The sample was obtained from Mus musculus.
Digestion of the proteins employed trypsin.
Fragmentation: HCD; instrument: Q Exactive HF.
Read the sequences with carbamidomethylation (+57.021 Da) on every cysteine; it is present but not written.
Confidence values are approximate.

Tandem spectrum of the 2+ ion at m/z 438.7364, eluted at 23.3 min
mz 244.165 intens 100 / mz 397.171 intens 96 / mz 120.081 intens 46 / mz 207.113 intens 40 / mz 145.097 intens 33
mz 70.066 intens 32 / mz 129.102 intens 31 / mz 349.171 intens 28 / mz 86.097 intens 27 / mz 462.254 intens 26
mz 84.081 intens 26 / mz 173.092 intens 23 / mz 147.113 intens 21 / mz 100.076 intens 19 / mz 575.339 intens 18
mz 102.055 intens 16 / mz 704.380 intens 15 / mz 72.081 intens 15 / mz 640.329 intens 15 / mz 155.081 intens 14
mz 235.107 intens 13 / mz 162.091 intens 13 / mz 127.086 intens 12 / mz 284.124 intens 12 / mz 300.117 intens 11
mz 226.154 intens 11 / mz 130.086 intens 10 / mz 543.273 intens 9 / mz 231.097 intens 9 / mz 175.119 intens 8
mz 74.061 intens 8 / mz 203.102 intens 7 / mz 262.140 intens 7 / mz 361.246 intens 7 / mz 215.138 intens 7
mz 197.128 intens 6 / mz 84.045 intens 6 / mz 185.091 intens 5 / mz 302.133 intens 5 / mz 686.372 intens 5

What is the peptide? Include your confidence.
  ATEILSDK 0.99

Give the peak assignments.
y1 = 147.113, y2 = 262.140, y3 = 349.171, y4 = 462.254, y5 = 575.339, y6 = 704.380, b2 = 173.092, b3 = 302.133, y1-H2O = 129.102, y1-NH3 = 130.086, y6-H2O = 686.372, b2-H2O = 155.081, b3-H2O = 284.124, a2 = 145.097, immonium T = 74.061, immonium E-H2O = 84.045, immonium K-NH3 = 84.081, immonium L/I = 86.097, immonium E = 102.055

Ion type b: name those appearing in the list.
b2 and b3.

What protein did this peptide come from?
Nebulin (Neb, A0A571BF58), residues 2919 to 2926.

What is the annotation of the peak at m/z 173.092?
Ion b2 is the peak at m/z 173.092: the first 2 residues (AT), charge 1+.